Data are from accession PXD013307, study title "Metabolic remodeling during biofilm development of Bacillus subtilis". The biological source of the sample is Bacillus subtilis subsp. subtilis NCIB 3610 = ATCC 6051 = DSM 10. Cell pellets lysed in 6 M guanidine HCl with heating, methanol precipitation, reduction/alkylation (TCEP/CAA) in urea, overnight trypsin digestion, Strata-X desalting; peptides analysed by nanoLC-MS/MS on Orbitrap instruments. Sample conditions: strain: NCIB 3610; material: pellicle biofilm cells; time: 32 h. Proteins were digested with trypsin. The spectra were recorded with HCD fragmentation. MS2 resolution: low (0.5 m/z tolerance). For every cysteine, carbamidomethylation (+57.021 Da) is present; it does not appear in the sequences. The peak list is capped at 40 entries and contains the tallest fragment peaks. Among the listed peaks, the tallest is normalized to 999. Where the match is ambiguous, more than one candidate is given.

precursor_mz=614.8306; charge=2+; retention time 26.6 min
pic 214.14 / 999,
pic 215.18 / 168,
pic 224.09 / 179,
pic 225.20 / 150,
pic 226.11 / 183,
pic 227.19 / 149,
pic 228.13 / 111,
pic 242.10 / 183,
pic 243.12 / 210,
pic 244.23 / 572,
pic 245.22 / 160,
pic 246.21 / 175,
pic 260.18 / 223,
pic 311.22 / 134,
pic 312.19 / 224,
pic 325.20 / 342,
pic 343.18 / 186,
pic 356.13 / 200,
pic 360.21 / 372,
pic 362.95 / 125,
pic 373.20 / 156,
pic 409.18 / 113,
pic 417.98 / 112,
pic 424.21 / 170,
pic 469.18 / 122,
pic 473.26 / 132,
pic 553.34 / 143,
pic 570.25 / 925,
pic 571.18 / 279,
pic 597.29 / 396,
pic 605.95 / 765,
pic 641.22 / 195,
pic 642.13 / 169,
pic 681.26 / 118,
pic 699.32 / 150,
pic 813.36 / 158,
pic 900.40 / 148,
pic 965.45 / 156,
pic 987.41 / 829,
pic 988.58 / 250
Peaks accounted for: 246.21 [y2], 360.21 [y3], 473.26 [y4], 570.25 [y5], 699.32 [y6], 813.36 [y7], 900.40 [y8], 987.41 [y9], 242.10 [b2], 343.18 [y3-NH3], 224.09 [b2-H2O], 312.19 [b3-NH3], 641.22 [b6-H2O], 965.45 [b9-H2O], 214.14 [a2], 605.95 [precursor-H2O^2], 571.18 [y5 M+1], 988.58 [y9 M+1]
Hits:
  QISSNEPINVK - 0.99
Mods: none | Explained intensity: 60% | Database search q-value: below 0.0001 | Species: Bacillus subtilis | Stretches of unproven order: Q1-I2, V10-K11